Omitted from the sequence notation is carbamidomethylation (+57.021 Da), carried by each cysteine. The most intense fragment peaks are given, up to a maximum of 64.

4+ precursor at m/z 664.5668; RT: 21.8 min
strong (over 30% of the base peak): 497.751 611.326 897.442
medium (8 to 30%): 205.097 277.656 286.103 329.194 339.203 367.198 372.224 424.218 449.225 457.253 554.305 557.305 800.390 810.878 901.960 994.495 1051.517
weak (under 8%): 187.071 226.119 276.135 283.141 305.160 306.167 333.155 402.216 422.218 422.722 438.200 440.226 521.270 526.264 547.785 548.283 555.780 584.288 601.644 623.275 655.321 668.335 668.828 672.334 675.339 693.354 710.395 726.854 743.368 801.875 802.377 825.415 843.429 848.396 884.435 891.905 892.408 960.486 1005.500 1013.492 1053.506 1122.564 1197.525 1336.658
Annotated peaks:
372.22	y4
557.31	y6 +GQ
672.33	y7 +D
743.37	y8 +A
800.39	y9 +G
897.44	y10 +P
449.23	y10++
994.50	y11 +P
497.75	y11++
1051.52	y12 +G
526.26	y12++
1122.56	y13 +A
226.12	b3 +GAP
283.14	b4 +G
187.07	int. GE
205.10	int. GF
276.14	int. AGF
333.16	int. GFAG
438.20	int. PPGAD
Candidates:
#1 GAPGDRGEP(+15.99)GPPGPAGFAGPPGADGQPGAK	very weak
#2 GAPGDRGEPGPP(+15.99)GPAGFAGPPGADGQPGAK	very weak
These differ only in where the modification sits.
Neutral mass: 2654.238 Da

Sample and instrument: Derived from Homo sapiens. Experimental condition: material: dermis (de-epithelialized skin); extract: 4 M guanidine hydrochloride (integral ECM fraction). Enzyme used for proteolysis: trypsin. The mass spectrometer was Q Exactive.